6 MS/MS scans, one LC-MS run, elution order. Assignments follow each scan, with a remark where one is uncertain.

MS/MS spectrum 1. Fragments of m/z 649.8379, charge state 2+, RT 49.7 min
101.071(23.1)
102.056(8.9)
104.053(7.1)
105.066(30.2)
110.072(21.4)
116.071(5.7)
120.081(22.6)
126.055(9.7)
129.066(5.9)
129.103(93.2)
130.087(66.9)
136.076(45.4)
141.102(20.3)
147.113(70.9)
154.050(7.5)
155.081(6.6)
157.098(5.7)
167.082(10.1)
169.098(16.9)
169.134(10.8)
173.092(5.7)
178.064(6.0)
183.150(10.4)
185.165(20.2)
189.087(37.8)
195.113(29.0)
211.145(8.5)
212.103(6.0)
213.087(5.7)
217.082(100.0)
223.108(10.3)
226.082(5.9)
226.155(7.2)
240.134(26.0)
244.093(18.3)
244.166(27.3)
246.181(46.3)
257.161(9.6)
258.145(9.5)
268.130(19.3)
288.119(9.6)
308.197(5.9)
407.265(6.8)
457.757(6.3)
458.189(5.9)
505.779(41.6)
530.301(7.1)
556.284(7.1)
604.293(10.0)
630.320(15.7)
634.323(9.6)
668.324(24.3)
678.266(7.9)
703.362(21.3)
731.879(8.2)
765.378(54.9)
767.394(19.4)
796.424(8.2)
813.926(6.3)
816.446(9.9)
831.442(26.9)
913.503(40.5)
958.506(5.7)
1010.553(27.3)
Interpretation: not identified
Measured neutral mass: 1297.661 Da

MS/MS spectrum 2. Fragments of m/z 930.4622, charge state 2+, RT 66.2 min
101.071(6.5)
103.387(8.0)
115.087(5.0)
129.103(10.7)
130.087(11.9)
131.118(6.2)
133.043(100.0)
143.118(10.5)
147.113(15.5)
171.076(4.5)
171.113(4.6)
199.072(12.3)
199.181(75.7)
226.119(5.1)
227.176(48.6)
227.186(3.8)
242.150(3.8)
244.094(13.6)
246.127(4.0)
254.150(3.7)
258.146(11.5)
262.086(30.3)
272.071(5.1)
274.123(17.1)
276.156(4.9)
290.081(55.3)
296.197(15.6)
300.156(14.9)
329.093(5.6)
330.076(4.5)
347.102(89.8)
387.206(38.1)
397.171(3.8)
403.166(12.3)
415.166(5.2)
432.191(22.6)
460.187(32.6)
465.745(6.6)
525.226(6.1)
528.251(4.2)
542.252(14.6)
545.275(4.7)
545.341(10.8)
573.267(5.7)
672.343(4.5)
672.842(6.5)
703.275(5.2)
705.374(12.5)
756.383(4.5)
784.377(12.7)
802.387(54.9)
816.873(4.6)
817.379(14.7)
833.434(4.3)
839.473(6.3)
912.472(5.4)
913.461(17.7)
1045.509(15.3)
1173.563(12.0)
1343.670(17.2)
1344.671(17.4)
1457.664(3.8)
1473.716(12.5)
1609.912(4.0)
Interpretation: no reliable match
Measured neutral mass: 1858.910 Da

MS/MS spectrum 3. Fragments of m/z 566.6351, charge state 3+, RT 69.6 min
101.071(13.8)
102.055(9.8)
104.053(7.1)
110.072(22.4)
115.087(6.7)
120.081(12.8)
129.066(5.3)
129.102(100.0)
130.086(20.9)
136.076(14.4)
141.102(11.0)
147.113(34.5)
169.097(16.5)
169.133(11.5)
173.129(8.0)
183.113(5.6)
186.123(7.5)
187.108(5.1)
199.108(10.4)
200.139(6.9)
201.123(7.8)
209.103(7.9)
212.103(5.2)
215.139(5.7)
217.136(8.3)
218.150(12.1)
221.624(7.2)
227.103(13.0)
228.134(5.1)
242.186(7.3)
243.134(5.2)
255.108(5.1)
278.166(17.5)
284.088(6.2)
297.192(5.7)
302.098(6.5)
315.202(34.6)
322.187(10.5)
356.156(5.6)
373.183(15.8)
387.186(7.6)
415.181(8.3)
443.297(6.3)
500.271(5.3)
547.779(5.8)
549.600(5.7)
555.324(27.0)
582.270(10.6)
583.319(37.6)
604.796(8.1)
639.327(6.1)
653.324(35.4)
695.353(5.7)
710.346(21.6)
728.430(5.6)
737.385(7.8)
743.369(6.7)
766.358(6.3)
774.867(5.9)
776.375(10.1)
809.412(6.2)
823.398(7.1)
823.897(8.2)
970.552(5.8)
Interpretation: no peptide assigned
Measured neutral mass: 1696.883 Da

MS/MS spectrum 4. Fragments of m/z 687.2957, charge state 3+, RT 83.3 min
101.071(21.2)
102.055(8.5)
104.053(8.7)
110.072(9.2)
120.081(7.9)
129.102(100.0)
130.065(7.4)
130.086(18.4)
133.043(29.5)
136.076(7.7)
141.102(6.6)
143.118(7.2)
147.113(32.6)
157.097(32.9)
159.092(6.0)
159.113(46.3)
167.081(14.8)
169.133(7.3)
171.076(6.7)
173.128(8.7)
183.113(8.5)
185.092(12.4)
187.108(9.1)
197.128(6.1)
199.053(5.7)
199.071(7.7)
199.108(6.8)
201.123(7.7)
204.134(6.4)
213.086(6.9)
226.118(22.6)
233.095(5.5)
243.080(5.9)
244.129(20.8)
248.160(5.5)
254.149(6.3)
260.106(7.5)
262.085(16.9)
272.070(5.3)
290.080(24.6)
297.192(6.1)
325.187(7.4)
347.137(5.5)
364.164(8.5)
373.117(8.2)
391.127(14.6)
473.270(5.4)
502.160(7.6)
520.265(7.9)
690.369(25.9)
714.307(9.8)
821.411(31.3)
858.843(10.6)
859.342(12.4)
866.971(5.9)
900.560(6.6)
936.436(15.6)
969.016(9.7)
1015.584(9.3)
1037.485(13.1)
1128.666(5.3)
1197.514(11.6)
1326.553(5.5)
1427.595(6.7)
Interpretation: unknown
Measured neutral mass: 2058.865 Da
Some peaks fit a peptide that may have been co-isolated: GVSVC(+57.02)ETEC(+57.02)TDMGLRC(+57.02)GK/3 at m/z 686.96, with 147.113 = y1, 157.097 = b2, 204.134 = y2, 244.129 = b3, 364.164 = y3, 520.265 = y4, 690.369 = y6, 821.411 = y7, 936.436 = y8, 1037.485 = y9, 1197.514 = y10, 1326.553 = y11

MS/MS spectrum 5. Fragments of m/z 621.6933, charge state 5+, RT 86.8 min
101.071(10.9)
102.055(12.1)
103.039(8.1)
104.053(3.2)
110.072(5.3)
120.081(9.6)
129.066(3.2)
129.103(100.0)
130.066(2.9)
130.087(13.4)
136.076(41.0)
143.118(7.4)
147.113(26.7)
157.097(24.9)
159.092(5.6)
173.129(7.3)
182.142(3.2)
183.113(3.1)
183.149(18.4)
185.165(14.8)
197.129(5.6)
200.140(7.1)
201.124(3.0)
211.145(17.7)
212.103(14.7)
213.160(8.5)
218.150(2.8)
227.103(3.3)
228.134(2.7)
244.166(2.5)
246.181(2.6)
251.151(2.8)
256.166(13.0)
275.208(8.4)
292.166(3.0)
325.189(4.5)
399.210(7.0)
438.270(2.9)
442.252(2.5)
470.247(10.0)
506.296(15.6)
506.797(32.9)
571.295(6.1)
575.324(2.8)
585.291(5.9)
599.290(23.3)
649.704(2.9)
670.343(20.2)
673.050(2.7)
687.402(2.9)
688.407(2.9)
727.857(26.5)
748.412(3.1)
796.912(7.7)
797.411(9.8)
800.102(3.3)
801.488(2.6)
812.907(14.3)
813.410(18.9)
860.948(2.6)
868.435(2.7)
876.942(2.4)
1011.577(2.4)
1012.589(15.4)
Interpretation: no confident match
Measured neutral mass: 3103.430 Da

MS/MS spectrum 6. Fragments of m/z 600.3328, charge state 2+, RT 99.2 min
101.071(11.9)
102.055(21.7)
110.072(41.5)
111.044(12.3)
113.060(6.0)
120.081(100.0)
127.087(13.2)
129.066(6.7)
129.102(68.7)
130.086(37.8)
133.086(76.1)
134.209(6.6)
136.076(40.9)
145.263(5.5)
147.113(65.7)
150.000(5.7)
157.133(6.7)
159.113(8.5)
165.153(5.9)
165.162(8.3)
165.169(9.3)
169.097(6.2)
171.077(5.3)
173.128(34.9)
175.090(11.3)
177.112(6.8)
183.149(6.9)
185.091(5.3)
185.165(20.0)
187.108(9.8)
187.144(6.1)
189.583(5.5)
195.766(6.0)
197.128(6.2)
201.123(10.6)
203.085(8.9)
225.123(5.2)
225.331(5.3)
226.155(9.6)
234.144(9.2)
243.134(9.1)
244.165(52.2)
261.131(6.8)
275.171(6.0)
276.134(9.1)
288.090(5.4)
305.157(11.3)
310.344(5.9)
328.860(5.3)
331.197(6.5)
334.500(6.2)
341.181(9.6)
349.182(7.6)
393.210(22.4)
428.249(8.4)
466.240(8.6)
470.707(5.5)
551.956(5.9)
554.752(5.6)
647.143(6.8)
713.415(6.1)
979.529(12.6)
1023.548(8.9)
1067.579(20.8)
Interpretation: not identified
Measured neutral mass: 1198.651 Da

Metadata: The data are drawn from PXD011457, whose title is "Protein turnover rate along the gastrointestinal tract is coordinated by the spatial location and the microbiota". Derived from Mus musculus. Epithelial cells were lysed in boiling SDS buffer, digested with LysC by FASP and fractionated by SAX into pH fractions. Mucus samples were prepared by FASP with guanidinium chloride. Analysis was by nanoLC-MS/MS on a Q Exactive. Sample details: fraction: SAX fraction pH 11. Peptide fragmentation: HCD.